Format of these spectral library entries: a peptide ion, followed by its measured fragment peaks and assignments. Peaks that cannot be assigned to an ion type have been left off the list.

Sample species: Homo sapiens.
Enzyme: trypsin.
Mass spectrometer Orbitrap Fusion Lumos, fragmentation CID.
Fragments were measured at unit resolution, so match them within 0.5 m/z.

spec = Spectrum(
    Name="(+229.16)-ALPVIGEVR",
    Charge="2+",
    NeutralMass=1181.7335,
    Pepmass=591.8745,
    mass_to_charge=[175.1, 257.1, 273.2, 274.2, 301.1, 386.3, 414.3, 443.2, 460.2, 511.3, 556.3, 582.8, 610.4, 723.5, 769.4, 770.4, 780.5, 881.6, 882.5, 909.6, 910.7, 1008.6],
    rel_int=[4, 5, 8, 53, 28, 9, 44, 5, 4, 3, 3, 14, 18, 22, 68, 3, 9, 7, 22, 100, 2, 15],
    annotation=["y1+", "y2-NH3+", "a1+", "y2+", "b1+", "a2+", "b2+", "y4-NH3+", "y4+", "b3+", "y5-NH3+", "parent-H2O++", "b4+", "b5+", "y7+", "y7+ M+1", "b6+", "a7+", "y8+", "b7+", "b7+ M+1", "b8+"]
)
Probability correct: 99%

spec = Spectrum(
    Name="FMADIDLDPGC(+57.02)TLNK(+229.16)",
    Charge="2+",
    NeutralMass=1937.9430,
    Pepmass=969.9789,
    mass_to_charge=[376.3, 490.3, 509.9, 550.2, 578.2, 603.4, 675.3, 693.3, 704.4, 806.4, 831.0, 864.3, 903.4, 921.4, 922.4, 960.9, 1001.5, 1018.5, 1019.5, 1075.4, 1133.5, 1134.7, 1235.4, 1236.3, 1246.6, 1361.6, 1449.6, 1563.7],
    rel_int=[3, 3, 3, 3, 6, 2, 4, 8, 4, 10, 3, 2, 6, 44, 4, 4, 3, 100, 4, 2, 31, 1, 2, 1, 9, 18, 3, 3],
    annotation=["y1+", "y2+", "y7++", "a5+", "b5+", "y3+", "b6-H2O+", "b6+", "y4+", "b7+", "y13++", "y5+", "b8-H2O+", "b8+", "b8+ M+1", "parent-H2O++", "y7-NH3+", "y7+", "y7+ M+1", "b10+", "y8+", "y8+ M+1", "b11+", "b11+ M+1", "y9+", "y10+", "b13+", "b14+"]
)
Probability correct: 99%

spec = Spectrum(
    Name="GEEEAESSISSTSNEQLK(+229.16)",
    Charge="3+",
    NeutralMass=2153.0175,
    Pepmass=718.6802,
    mass_to_charge=[376.2, 430.7, 445.1, 474.3, 489.3, 516.2, 524.8, 568.3, 611.8, 617.4, 645.2, 668.3, 732.3, 746.5, 755.5, 769.3, 819.9, 833.4, 855.4, 889.8, 914.3, 915.3, 920.0, 932.4, 933.3, 1001.4, 1019.4, 1189.4, 1207.4],
    rel_int=[31, 3, 2, 6, 23, 8, 9, 16, 100, 11, 24, 15, 6, 9, 44, 3, 15, 5, 9, 16, 26, 5, 3, 28, 4, 3, 7, 3, 3],
    annotation=["y1+", "y5++", "b4+", "y6++", "y2+", "b5+", "y7++", "y8++", "y9++", "y3+", "b6+", "y10++", "b7+", "y4+ or y12-H2O++", "y12++", "b15++", "y13++", "b16++", "y14++", "b17++", "b9-H2O+", "b9-H2O+ M+1", "y15++", "b9+", "b9+ M+1", "b10-H2O+", "b10+", "b12-H2O+", "b12+"]
)
Probability correct: 99%

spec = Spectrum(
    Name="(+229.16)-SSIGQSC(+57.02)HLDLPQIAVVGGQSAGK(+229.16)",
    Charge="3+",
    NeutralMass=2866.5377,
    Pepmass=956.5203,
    mass_to_charge=[376.3, 433.3, 504.3, 543.9, 591.3, 600.4, 657.9, 702.4, 714.5, 719.4, 720.9, 762.9, 776.4, 826.9, 833.5, 834.4, 874.6, 883.5, 919.1, 932.5, 933.5, 968.6, 1018.1, 1031.6, 1032.5, 1046.6, 1075.1, 1086.6, 1102.6, 1103.6, 1139.1, 1173.5, 1182.7, 1199.6, 1209.2, 1215.7, 1218.2, 1246.5, 1314.6, 1427.7, 1428.6, 1440.8, 1441.8, 1553.8, 1668.9],
    rel_int=[3, 10, 11, 9, 25, 8, 55, 9, 57, 10, 17, 6, 34, 40, 95, 15, 6, 68, 100, 63, 11, 68, 91, 30, 6, 38, 17, 5, 31, 7, 33, 5, 21, 7, 12, 10, 22, 9, 16, 58, 14, 42, 10, 5, 3],
    annotation=["y1+", "y2+", "y3+", "b8++", "y4+", "b9++", "b10++", "b5+", "b11++", "y5+", "y13++", "b12++", "y6+", "b13++", "y7+", "y7+ M+1", "b14-H2O++", "b14++", "b15++", "y8+", "y8+ M+1", "b16++", "b17++", "y9+", "y9+ M+1", "b18++", "b19++", "b8+", "y10+", "y10+ M+1", "b20++", "b21-H2O++", "b21++", "b9+", "b22-H2O++", "y11+", "b22++", "b23++", "b10+", "b11+", "b11+ M+1", "y13+", "y13+ M+1", "y14+", "y15+"]
)
Probability correct: 99%

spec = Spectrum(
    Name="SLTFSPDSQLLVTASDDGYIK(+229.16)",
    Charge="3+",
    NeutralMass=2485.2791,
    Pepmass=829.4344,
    mass_to_charge=[376.2, 489.4, 490.4, 536.3, 599.9, 649.3, 652.4, 686.5, 706.0, 709.4, 721.9, 774.5, 806.6, 817.4, 835.5, 889.4, 918.0, 939.5, 976.2, 990.5, 999.5, 1019.6, 1026.5, 1047.1, 1056.0, 1076.5, 1189.6, 1270.6, 1288.6, 1289.7, 1460.7],
    rel_int=[83, 100, 7, 6, 37, 6, 12, 7, 8, 16, 14, 8, 8, 15, 16, 26, 10, 8, 16, 21, 84, 11, 13, 13, 77, 10, 12, 13, 45, 9, 7],
    annotation=["y1+", "y2+", "y2+ M+1", "b5+", "y9++", "y10++", "y3+", "b13-H2O++", "y11++", "y4+", "b14-H2O++", "b15++", "y5-H2O+", "b8-H2O+ or y13-H2O++", "b8+", "b17++", "b18++", "y6+", "y16++", "b19-H2O++", "b19++", "y17++", "y7+", "b20-H2O++", "b20++", "b10+", "b11+", "b12-H2O+", "b12+", "b12+ M+1", "b14+"]
)
Probability correct: 99%